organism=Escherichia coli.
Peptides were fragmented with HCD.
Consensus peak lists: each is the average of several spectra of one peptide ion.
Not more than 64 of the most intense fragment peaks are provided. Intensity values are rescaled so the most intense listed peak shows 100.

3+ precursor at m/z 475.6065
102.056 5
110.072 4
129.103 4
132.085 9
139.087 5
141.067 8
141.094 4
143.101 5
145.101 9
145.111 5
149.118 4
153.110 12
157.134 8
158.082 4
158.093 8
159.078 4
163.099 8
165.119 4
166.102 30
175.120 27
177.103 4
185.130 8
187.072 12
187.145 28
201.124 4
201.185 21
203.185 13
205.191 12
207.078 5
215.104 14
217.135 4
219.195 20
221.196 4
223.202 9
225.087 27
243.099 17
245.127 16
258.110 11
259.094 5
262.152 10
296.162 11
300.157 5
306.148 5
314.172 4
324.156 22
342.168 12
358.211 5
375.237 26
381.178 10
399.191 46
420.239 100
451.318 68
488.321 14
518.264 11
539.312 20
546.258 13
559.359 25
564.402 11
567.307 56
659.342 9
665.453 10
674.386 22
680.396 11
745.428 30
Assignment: [iTRAQ8plex]-DFIADAILSR
Est. probability: 0.99
Lower-ranked matches: none
Modifications: an iTRAQ 8-plex tag on the N-terminus | Cleavages seen: 9 of 9 | From protein: UDP-glucose 6-dehydrogenase (ugd, P76373) | Taxon: Escherichia coli | Order not shown by the fragments: none
Peak assignments: y1-NH3+ = 158.093, y1+ = 175.120, y2-NH3+ = 245.127, int(ADA) = 258.110, y2+ = 262.152, int(IAD) = 300.157, y3-NH3+ = 358.211, y3+ = 375.237, b1+ = 420.239, y4+ = 488.321, a2+ = 539.312, y5+ = 559.359, b2+ = 567.307, y6+ = 674.386, b3+ = 680.396, y7+ = 745.428